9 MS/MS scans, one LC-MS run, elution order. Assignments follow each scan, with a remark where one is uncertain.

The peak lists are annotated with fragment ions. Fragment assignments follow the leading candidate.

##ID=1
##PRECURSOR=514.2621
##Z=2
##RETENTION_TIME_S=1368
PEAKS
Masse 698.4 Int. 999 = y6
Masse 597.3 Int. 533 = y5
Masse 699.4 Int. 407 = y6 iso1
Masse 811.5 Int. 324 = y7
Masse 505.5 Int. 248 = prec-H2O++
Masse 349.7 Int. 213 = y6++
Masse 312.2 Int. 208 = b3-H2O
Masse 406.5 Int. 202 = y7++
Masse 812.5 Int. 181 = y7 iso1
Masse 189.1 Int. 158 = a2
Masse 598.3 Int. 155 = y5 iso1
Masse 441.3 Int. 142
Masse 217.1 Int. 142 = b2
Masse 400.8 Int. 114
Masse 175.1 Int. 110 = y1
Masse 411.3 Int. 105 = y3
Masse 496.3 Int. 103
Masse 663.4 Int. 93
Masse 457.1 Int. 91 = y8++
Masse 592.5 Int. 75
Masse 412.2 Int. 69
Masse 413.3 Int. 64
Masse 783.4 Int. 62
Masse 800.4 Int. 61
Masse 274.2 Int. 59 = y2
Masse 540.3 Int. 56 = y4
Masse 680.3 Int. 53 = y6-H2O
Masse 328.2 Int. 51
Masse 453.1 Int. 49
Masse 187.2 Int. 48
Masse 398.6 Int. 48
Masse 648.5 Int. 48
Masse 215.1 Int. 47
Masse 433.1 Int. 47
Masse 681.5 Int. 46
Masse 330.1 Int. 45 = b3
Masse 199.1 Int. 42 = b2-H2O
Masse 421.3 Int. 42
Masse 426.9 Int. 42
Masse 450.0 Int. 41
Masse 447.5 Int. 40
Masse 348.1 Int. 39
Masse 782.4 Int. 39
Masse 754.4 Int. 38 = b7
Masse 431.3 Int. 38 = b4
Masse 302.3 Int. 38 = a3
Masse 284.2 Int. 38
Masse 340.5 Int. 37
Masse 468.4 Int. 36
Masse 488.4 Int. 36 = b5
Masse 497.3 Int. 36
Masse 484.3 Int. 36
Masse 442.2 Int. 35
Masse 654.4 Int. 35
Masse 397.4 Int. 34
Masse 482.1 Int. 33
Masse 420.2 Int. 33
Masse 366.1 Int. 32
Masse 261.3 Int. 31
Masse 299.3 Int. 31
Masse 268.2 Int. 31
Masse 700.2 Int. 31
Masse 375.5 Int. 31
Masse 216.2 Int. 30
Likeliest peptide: DTITGEHVR
Probability correct: 99%
Modified residues: none
Chemical formula: C42H70N14O16
Mass error: +0.2 ppm
Bond coverage: 8 of 8

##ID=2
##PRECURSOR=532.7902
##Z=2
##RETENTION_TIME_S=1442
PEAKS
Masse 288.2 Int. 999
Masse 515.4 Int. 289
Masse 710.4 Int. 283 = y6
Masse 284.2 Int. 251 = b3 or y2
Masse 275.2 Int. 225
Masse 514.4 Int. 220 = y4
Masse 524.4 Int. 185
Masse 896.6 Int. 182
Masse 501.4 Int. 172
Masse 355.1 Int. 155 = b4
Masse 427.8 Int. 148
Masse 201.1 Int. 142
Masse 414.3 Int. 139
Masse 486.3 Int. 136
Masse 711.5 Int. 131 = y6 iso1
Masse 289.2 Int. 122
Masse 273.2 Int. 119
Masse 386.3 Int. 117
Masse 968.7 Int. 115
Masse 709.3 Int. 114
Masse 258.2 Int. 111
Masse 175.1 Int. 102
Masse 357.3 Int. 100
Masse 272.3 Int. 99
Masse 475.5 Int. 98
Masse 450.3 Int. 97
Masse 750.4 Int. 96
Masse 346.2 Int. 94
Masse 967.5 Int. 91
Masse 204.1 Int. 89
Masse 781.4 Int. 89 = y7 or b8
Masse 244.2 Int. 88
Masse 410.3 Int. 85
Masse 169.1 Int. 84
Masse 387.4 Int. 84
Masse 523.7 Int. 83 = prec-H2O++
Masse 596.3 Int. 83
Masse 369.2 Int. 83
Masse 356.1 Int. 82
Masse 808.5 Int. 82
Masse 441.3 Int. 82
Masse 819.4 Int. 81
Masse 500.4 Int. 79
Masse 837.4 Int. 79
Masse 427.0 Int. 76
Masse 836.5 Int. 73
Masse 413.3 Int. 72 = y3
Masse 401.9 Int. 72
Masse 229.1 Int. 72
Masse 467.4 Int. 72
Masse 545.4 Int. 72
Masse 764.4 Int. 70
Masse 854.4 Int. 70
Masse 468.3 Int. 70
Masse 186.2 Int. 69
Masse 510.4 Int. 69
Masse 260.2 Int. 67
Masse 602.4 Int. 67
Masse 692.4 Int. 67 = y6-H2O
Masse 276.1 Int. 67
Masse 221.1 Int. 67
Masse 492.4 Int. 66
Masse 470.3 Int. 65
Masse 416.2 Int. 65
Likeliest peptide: SPVAVPTEHK
Probability correct: 75%
Other possibilities: KVSETFPTR, 5%

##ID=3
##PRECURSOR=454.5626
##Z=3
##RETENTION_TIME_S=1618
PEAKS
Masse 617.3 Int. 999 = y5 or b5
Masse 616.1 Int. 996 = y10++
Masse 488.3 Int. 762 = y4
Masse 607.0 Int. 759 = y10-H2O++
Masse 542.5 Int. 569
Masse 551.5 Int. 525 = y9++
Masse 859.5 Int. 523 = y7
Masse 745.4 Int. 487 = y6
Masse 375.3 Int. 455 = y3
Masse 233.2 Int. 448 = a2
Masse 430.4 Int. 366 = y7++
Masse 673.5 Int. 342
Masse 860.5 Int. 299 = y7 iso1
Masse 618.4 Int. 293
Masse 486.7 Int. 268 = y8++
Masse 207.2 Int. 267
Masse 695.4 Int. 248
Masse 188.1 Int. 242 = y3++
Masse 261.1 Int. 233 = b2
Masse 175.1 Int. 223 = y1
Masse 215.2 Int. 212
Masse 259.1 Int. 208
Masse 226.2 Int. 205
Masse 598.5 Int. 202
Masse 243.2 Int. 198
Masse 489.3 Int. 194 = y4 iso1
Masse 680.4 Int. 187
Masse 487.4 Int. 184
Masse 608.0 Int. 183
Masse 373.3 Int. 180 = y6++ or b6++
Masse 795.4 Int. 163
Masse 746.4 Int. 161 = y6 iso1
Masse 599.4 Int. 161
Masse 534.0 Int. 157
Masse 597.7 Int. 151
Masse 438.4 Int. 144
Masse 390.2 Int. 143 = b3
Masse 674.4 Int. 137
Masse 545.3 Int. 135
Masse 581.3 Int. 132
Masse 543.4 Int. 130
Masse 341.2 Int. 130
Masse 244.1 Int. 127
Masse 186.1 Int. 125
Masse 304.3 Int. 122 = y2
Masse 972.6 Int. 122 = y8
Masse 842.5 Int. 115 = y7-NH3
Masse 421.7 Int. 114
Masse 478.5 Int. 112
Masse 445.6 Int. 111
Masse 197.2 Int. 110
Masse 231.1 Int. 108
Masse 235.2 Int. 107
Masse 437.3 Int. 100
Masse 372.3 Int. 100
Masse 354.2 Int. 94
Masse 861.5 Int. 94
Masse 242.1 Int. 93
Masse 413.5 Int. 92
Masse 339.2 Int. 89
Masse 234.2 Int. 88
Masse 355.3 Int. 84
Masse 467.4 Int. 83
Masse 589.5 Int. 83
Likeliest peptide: MEEINKELAER
Probability correct: 99%
Modified residues: none
Chemical formula: C56H96N16O21S
Mass error: +0.2 ppm
Bond coverage: 9 of 10

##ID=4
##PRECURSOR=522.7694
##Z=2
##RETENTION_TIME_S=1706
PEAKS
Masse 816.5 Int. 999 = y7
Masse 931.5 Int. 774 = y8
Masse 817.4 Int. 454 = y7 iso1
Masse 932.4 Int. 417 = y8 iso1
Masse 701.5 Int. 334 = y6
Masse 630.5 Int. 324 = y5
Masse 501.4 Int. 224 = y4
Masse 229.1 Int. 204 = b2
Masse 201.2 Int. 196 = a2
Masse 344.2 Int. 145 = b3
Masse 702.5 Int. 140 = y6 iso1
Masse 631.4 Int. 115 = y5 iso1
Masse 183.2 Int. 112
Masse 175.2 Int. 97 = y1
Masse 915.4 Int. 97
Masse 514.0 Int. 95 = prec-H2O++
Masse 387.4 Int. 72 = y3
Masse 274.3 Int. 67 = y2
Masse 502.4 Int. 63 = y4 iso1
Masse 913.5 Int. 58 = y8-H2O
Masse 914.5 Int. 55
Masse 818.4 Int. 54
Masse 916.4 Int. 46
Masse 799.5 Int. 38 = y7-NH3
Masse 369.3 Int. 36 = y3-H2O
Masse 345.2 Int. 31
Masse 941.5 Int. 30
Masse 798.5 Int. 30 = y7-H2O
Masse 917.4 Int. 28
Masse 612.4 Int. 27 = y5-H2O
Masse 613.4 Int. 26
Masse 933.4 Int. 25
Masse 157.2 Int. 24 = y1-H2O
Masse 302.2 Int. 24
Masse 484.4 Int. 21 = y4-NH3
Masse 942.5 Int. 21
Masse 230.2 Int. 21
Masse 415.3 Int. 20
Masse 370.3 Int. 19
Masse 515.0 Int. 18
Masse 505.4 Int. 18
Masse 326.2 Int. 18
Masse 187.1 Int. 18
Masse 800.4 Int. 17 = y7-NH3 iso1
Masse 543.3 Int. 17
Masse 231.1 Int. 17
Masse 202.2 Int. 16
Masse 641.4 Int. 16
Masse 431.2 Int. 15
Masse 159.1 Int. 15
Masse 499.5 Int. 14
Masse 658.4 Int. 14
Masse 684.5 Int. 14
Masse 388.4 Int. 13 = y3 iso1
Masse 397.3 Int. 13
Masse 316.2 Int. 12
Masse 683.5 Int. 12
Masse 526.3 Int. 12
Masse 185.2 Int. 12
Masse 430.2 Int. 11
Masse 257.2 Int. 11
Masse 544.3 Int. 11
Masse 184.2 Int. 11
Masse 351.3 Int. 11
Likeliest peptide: LDDAENLVR
Probability correct: 99%
Modified residues: none
Chemical formula: C43H73N13O17
Mass error: -0.5 ppm
Bond coverage: 8 of 8

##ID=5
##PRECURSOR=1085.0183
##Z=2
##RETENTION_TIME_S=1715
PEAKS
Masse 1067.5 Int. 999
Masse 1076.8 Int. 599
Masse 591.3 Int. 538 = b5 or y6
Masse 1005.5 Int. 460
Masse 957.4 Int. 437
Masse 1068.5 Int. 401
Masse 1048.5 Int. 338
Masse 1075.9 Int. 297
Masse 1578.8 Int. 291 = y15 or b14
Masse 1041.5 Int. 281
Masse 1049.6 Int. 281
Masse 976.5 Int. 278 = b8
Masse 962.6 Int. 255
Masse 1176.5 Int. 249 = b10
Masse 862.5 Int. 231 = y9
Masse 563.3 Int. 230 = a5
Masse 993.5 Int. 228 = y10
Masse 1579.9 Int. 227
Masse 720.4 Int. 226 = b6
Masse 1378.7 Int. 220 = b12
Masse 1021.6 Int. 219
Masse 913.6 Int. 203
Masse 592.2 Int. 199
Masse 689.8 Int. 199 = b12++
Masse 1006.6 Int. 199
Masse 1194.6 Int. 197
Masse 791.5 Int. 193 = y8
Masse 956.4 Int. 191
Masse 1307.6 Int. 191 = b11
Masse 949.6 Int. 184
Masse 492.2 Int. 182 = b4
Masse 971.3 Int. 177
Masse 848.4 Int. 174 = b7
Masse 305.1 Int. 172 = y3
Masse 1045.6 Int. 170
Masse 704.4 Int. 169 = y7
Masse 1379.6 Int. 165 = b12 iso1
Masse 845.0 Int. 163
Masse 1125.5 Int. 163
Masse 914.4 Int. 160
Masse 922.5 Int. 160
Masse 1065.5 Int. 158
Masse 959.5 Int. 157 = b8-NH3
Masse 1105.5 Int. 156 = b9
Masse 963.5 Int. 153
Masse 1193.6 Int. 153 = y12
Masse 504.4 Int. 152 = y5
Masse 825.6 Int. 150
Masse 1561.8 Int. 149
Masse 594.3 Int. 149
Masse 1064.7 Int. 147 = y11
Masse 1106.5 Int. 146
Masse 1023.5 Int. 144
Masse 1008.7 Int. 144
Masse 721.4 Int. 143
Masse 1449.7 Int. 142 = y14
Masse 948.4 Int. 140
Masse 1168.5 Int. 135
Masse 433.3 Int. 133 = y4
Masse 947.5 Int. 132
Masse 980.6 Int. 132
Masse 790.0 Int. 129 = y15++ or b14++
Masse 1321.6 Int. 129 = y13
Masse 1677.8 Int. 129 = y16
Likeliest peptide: (pyro)-QKDHVEQQEAMASLSAQASK
Probability correct: 99%
Modified residues: cyclisation to pyroglutamate on the N-terminus
Chemical formula: C89H145N27O34S
Mass error: +2.4 ppm
Bond coverage: 12 of 19

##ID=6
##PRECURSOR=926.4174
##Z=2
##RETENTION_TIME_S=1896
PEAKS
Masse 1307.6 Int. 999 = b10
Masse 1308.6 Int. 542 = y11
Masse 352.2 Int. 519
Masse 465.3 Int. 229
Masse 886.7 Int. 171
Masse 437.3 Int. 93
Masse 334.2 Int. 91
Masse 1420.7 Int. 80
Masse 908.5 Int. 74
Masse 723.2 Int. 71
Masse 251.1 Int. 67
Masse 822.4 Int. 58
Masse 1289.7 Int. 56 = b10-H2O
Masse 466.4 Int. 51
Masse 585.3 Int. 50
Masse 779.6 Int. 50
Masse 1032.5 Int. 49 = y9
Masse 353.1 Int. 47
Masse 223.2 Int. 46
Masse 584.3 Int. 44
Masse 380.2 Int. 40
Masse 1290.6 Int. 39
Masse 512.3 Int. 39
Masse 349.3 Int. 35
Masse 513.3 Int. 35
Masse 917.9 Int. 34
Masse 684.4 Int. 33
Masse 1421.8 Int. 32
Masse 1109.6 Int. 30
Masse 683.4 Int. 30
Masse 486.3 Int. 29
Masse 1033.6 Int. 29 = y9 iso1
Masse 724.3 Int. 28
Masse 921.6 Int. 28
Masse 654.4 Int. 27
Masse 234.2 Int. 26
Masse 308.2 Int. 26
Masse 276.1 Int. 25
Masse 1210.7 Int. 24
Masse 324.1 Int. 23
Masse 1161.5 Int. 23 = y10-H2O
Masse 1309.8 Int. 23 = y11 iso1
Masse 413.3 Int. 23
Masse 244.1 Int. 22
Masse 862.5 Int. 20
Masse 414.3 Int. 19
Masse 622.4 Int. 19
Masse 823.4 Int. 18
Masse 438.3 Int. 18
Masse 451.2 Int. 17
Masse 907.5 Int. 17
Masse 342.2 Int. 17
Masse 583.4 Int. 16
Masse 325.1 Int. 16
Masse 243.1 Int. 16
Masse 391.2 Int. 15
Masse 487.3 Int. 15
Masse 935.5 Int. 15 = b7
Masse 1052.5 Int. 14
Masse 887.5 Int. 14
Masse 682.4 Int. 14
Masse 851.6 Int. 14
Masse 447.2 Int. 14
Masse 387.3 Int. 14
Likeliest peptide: (ac)-LSWDEFDKEDPTEAK
Probability correct: 80%

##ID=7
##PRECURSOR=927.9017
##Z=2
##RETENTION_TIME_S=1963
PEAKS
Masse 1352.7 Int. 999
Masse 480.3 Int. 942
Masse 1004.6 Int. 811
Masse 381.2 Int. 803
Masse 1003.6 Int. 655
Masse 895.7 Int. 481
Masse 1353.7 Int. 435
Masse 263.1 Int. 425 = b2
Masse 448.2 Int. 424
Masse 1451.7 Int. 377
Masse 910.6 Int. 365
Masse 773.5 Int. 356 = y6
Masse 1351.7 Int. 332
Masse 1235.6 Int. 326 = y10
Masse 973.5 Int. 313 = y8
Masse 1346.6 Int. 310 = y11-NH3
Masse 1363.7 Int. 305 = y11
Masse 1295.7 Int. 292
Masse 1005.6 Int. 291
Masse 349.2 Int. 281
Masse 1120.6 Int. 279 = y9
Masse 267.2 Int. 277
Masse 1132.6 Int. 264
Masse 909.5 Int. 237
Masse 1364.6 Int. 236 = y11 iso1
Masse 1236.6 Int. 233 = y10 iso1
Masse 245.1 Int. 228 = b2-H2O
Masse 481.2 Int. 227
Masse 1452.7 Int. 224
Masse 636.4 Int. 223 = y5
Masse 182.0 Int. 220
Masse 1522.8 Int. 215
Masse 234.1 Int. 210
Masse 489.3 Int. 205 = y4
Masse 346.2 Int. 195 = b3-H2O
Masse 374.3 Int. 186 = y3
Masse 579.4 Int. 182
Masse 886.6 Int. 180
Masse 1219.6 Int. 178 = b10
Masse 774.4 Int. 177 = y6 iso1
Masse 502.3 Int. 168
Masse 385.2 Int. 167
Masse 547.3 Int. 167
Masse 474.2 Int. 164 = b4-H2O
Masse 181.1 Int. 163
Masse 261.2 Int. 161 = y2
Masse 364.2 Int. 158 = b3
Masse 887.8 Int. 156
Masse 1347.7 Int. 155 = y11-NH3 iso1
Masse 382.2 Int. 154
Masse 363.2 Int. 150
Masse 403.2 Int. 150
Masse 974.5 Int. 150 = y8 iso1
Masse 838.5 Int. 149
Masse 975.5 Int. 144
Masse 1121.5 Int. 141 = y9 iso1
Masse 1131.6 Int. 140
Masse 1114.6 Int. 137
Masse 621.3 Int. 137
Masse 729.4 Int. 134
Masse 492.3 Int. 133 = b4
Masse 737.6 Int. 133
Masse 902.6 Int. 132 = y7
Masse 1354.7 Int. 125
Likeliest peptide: DM(ox)TQQDFAEHFDLNK
Probability correct: 99%
Modified residues: oxidation on M2
Chemical formula: C79H115N21O29S
Mass error: -0.1 ppm
Bond coverage: 12 of 14

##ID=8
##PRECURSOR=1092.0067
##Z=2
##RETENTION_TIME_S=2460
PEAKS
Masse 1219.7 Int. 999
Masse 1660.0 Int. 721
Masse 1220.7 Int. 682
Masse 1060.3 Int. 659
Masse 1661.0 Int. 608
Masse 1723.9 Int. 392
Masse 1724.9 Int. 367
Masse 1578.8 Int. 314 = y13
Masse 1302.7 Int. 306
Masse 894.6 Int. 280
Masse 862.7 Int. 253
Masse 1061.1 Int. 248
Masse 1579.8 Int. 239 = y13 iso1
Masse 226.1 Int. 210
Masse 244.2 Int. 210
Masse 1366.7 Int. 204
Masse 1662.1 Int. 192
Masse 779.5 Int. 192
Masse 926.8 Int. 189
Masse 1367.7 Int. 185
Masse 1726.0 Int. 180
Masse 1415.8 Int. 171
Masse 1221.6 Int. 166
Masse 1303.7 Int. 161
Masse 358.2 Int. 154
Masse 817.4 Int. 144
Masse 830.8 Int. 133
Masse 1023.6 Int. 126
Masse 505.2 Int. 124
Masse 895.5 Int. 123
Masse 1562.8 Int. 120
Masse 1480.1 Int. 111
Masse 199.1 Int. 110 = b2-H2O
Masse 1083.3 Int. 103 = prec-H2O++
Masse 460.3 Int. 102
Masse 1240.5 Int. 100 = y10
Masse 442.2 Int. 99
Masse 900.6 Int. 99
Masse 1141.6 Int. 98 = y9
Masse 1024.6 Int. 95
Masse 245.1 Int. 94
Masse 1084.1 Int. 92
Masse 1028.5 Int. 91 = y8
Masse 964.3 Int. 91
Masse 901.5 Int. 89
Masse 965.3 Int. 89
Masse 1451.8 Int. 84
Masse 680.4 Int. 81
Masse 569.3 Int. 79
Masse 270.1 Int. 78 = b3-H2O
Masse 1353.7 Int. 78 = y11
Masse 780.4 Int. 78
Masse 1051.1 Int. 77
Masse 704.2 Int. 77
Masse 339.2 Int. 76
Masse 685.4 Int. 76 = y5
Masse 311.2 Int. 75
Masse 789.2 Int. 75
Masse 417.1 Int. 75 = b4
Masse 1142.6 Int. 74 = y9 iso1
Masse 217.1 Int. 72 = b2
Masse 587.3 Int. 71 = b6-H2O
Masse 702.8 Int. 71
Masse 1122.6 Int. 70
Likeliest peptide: DTAETSPQIVLDDLEMDKY
Probability correct: 90%
Modified residues: none
Chemical formula: C93H147N21O37S
Mass error: +0.0 ppm
Bond coverage: 8 of 18

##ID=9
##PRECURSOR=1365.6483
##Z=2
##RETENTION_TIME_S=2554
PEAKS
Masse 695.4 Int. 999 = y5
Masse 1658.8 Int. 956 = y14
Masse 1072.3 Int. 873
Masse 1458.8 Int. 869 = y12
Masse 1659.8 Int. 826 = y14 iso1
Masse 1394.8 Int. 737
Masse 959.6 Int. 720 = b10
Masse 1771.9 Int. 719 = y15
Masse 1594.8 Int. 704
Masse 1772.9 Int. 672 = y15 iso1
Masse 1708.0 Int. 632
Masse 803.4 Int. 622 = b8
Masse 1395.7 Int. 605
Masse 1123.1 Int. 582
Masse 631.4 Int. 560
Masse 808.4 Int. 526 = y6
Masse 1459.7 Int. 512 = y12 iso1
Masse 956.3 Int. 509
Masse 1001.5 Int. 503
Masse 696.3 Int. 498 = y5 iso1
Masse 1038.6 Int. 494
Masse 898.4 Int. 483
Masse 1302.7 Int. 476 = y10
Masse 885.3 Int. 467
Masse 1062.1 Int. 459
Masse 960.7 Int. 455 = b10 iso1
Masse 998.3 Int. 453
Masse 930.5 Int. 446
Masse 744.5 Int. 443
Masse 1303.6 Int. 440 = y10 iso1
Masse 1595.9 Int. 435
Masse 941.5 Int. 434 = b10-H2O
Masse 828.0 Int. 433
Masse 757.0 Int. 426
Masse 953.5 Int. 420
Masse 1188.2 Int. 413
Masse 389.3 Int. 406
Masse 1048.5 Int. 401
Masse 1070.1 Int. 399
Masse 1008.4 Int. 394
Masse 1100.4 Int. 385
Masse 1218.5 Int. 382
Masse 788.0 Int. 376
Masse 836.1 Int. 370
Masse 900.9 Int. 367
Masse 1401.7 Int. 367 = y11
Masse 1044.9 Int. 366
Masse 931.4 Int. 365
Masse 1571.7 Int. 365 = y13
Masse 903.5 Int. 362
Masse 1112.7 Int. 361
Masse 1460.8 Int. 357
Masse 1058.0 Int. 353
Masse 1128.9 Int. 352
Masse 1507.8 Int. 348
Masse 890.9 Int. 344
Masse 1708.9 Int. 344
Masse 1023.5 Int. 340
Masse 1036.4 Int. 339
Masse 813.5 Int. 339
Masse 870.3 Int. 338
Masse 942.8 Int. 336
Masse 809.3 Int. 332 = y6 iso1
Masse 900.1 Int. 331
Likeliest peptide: TSEDALADGVLSIGVDDTYLPM(ox)EFR
Probability correct: 90%
Modified residues: oxidation on M22
Chemical formula: C118H184N28O44S
Mass error: +2.9 ppm
Bond coverage: 9 of 24

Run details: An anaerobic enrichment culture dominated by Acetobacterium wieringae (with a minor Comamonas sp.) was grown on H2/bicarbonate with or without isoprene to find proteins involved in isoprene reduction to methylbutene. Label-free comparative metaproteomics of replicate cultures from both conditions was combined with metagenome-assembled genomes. Pooled cell aggregates bead-beaten, 30 kDa filter washed, FASP with DTT/iodoacetamide and trypsin; nanoLC C18 30 min gradient, Orbitrap Fusion Lumos positive ESI data-dependent acquisition, label-free. Experimental condition: organism: enrichment culture (Acetobacterium wieringae and Comamonas sp.); material: cells; medium: H2/bicarbonate minimal medium; treatment: no isoprene; time: 10 days. The digesting enzyme was trypsin. Spectra were acquired by HCD fragmentation; the instrument was Orbitrap Fusion Lumos. Fragment tolerance: 0.5 m/z.